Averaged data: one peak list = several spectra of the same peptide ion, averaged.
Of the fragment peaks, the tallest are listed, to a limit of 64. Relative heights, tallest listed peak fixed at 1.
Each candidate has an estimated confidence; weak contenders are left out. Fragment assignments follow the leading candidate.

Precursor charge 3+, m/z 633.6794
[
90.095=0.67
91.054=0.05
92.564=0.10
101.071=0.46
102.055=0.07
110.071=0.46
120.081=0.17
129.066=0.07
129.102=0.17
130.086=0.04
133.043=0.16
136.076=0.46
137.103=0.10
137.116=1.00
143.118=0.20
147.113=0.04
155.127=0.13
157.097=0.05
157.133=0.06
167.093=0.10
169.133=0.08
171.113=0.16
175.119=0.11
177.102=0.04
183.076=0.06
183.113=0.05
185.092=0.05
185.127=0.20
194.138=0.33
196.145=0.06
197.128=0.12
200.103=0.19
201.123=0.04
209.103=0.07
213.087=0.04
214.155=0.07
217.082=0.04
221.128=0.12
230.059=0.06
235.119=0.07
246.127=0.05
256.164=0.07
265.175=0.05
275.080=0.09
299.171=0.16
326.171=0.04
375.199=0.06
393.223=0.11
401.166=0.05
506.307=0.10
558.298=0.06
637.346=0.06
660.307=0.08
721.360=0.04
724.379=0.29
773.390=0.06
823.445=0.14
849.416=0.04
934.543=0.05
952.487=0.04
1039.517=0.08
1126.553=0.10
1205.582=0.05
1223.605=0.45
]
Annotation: {"imm Q": 101.071, "imm E": 102.055, "imm H": 110.071, "a2": 143.118, "b2": 171.113, "y1": 185.127, "y2": 256.164, "AGK[Label:13C(6)15N(2)] internal": 265.175, "b3": 299.171, "y3": 393.223, "PSSE internal": 401.166, "y4": 506.307, "y5": 637.346, "y6": 724.379, "y7": 823.445, "y8": 952.487, "y9": 1039.517, "y10": 1126.553, "y11": 1223.605}
First choice: VAQIAGK[Label:13C(6)15N(2)]PSSEVSMIHAR[Label:13C(6)15N(4)]
Chance of being right: 0.99
Runners-up: -
PTMs: a heavy SILAC label on K7 and a heavy SILAC label on R18
Elemental formula: C68[13C]12H137N19[15N]6O25S
Matched intensity: 37%
Species: Escherichia coli

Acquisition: The sample was sourced from Escherichia coli. The spectra were recorded with HCD fragmentation.